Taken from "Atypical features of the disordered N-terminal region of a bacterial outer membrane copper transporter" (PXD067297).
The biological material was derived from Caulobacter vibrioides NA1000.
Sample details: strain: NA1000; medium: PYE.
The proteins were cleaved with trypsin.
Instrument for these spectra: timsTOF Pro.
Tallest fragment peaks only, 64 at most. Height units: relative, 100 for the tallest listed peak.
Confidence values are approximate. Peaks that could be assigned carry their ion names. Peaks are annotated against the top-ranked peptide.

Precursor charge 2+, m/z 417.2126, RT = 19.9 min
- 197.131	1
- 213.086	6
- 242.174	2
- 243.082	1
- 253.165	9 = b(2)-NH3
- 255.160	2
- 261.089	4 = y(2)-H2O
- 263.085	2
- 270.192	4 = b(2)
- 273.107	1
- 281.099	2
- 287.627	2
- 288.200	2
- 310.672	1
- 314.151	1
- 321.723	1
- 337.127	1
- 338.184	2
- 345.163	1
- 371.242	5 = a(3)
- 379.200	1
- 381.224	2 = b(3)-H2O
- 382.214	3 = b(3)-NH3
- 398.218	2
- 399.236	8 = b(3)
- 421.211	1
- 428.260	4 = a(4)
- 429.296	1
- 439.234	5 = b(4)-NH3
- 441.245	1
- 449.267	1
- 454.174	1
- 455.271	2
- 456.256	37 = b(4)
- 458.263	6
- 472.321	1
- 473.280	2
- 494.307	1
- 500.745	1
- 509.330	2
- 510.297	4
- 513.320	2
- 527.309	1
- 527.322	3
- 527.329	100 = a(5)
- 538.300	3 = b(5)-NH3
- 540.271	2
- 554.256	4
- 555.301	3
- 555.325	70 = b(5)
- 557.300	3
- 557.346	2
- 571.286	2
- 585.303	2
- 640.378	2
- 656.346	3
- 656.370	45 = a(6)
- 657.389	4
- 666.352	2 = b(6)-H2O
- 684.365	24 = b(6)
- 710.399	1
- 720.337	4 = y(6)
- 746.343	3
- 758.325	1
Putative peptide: LREGVEM (99%)
Calculated monoisotopic mass: 832.4113 Da; Matched intensity: 78%; Bond coverage: 6 of 6; Protein: Elongation factor Tu (tufA, Q99QM0); Organism: Caulobacter vibrioides